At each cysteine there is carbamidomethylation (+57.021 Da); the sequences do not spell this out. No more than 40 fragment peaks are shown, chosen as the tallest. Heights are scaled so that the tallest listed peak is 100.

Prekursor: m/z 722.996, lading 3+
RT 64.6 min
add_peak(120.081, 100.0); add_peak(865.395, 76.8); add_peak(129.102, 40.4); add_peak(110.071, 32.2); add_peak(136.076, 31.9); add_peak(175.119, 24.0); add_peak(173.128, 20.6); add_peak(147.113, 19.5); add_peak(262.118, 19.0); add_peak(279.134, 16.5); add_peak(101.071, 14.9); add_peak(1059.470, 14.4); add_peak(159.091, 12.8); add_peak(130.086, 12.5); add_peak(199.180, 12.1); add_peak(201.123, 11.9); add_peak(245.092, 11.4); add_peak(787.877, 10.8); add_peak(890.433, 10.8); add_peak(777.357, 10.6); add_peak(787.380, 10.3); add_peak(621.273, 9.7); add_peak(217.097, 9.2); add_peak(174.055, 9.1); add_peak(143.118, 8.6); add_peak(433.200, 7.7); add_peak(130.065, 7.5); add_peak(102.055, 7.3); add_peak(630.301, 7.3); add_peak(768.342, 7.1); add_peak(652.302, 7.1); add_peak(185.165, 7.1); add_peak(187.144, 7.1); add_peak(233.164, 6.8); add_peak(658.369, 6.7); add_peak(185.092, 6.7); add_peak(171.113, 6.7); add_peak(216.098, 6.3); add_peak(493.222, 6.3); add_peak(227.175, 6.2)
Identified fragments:
175.119	y(1) +R
493.222	y(4) +TGC
621.273	y(6) +GA
768.342	y(7) +F
865.395	y(8) +P
433.200	y(8)++
1059.470	y(10) +GH
630.301	y(12)++ +SL
787.380	y(16)++
262.118	b(2) +FN
245.092	b(2)-NH3
143.118	int(LG-CO)
171.113	int(LG)
173.128	int(SL-CO)
201.123	int(SL)
110.071	imm. H
120.081	imm. F
159.091	imm. W
787.877	y(16)++ iso1
Ranked matches:
1) FNNW(diox)GGSLSLGHPFGATGCR [low]
Neutral mass: 2165.966 Da

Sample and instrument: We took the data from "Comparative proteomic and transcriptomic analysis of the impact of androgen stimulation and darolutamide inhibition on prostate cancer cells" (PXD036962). The sample was sourced from Homo sapiens. Conditions of this sample: strain: VCaP; material: prostate cancer cell line. Proteins were proteolysed with trypsin. Run on Q Exactive Plus, fragmented with HCD.